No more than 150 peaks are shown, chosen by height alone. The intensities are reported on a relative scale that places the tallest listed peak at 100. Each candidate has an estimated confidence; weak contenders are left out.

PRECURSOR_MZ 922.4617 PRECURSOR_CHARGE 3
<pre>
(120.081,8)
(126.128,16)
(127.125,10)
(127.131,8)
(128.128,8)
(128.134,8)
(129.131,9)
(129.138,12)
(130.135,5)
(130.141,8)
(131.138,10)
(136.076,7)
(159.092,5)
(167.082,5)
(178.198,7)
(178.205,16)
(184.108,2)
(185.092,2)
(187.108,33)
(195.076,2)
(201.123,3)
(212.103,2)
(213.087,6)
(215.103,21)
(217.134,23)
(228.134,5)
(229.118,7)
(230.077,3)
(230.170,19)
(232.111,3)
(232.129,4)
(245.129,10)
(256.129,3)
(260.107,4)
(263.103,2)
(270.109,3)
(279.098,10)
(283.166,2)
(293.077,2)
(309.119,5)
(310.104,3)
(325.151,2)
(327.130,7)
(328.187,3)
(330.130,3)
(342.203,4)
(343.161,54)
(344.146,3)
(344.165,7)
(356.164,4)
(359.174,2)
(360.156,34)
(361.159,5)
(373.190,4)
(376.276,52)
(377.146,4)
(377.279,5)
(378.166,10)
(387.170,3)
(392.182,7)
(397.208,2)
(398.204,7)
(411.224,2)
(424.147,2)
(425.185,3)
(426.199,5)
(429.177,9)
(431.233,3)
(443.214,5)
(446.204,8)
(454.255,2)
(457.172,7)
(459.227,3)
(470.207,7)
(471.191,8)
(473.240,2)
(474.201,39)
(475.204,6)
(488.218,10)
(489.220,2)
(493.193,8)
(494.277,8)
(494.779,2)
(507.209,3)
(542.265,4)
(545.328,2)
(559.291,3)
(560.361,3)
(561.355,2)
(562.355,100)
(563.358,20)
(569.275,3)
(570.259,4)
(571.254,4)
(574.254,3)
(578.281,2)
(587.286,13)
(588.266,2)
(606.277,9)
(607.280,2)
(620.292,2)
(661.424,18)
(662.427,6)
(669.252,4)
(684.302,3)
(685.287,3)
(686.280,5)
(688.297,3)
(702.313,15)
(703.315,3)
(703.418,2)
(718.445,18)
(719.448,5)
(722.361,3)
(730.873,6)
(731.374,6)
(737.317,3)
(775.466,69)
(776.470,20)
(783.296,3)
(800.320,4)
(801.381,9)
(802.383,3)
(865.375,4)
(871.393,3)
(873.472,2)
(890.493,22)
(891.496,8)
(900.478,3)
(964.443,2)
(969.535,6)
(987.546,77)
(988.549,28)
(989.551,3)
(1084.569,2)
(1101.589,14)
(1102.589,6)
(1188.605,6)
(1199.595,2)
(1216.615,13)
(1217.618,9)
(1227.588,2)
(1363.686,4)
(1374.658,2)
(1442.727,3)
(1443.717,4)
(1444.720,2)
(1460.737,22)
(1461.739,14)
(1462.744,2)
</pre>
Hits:
- DVQMLDVYDLIPFDNPDGGVWK[TMT6plex] | 99%
Mods: a TMT 6/10/11-plex tag on K22; Molecular formula: C124[13C]4H190N27[15N]O38S; Calculated monoisotopic mass: 2764.3621 Da; Matched intensity: 86%; Organism: Mus musculus; Neutral mass: 2764.363 Da; Residues the ladder does not order: D1-V2, D9-I11
Ion assignments:
m/z 120.081: imm. F
m/z 126.128: reporter ion
m/z 127.125: reporter ion
m/z 127.131: reporter ion
m/z 128.128: reporter ion
m/z 128.134: reporter ion
m/z 129.131: reporter ion
m/z 129.138: reporter ion
m/z 130.135: reporter ion
m/z 130.141: reporter ion
m/z 131.138: reporter ion
m/z 136.076: imm. Y
m/z 159.092: imm. W
m/z 184.108: NP-CO internal
m/z 185.092: PD-CO internal
m/z 187.108: a2
m/z 201.123: LD-CO internal
m/z 212.103: NP internal
m/z 213.087: PD internal
m/z 215.103: b2
m/z 217.134: PF-CO internal
m/z 228.134: VQ internal
m/z 229.118: LD internal
m/z 230.077: DN internal
m/z 230.170: cleaved tag
m/z 232.111: QM-CO internal
m/z 245.129: PF internal
m/z 260.107: QM internal
m/z 263.103: FD internal
m/z 270.109: PDG internal
m/z 279.098: YD internal
m/z 325.151: b3-H2O
m/z 327.130: DNP internal
m/z 328.187: LDV internal
m/z 342.203: DLI internal
m/z 343.161: b3
m/z 344.165: b3 13C
m/z 359.174: VQM internal
m/z 360.156: MLD internal
m/z 361.159: MLD internal 13C
m/z 373.190: QML internal
m/z 376.276: y1
m/z 377.146: FDN internal
m/z 377.279: y1 13C
m/z 378.166: DVY internal
m/z 392.182: YDL internal
m/z 426.199: PDGGV internal
m/z 446.204: a4
m/z 457.172: b4-NH3
m/z 459.227: MLDV internal
m/z 473.240: IPFD internal
m/z 474.201: b4
m/z 475.204: b4 13C
m/z 488.218: QMLD internal
m/z 489.220: QMLD internal 13C
m/z 493.193: DVYD internal
m/z 494.277: y7++
m/z 494.779: y7++ 13C
m/z 545.328: y2-NH3
m/z 559.291: a5
m/z 562.355: y2
m/z 563.358: y2 13C
m/z 569.275: b5-H2O
m/z 570.259: b5-NH3
m/z 571.254: PFDNP internal
m/z 587.286: b5
m/z 661.424: y3
m/z 662.427: y3 13C
m/z 684.302: b6-H2O
m/z 685.287: b6-NH3
m/z 686.280: PFDNPD internal
m/z 702.313: b6
m/z 703.315: b6 13C
m/z 718.445: y4
m/z 719.448: y4 13C
m/z 722.361: y11-NH3++
m/z 730.873: y11++
m/z 731.374: y11++ 13C
m/z 775.466: y5
m/z 776.470: y5 13C
m/z 801.381: b7
m/z 802.383: b7 13C
m/z 873.472: y6-NH3
m/z 890.493: y6
m/z 891.496: y6 13C
m/z 964.443: b8
m/z 969.535: y7-H2O
m/z 987.546: y7
m/z 988.549: y7 13C
m/z 989.551: y7 13C2
m/z 1084.569: y8-NH3
m/z 1101.589: y8
m/z 1102.589: y8 13C
m/z 1199.595: y9-NH3
m/z 1216.615: y9
m/z 1217.618: y9 13C
m/z 1363.686: y10
m/z 1442.727: y11-H2O
m/z 1443.717: y11-NH3
m/z 1444.720: y11-NH3 13C
m/z 1460.737: y11
m/z 1461.739: y11 13C
m/z 1462.744: y11 13C2

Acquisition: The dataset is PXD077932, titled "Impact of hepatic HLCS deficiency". Sample source (organism): Mus musculus. Sample details: run type: fraction series; material: liver; genotype: Hlcs floxed; time: 24 h fasted; tmt mix: eGFP-injected control and iCre-injected Hlcs liver knockout; fraction: 1. Digestion protease: trypsin. Fragment spectra were generated by HCD and measured on Orbitrap Fusion Lumos.